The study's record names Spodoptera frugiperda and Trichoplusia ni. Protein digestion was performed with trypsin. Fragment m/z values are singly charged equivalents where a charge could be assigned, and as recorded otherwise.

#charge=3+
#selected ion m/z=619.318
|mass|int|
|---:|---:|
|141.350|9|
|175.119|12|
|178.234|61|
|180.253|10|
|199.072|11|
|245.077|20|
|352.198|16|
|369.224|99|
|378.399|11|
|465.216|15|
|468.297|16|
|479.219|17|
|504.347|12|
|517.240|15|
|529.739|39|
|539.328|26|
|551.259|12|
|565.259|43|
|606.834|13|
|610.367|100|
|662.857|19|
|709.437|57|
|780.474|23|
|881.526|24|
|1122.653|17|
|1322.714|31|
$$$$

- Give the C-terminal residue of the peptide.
  R = arginine.

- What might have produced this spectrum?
  EDASIQHGHTAVAAVPPR (very high, 99%)

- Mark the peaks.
  y1 at 175.119; b2 at 245.077; y3-NH3 at 352.198; y3 at 369.224; y4 at 468.297; b10-H2O²⁺ at 529.739; y5 at 539.328; b11-H2O²⁺ at 565.259; y12²⁺ at 606.834; y6 at 610.367; y7 at 709.437; y8 at 780.474; y9 at 881.526; y13-H2O at 1322.714

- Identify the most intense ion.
  The ion y6 gives the peak at m/z 610.367; it corresponds to the last 6 residues (AAVPPR), charge 1+.

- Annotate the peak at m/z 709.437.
  Peak m/z 709.437 -> y7: the last 7 residues (VAAVPPR), charge 1+.

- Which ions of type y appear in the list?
  y1, y3, y4, y5, y6, y7, y8, y9 and y12.

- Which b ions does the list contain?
  b2.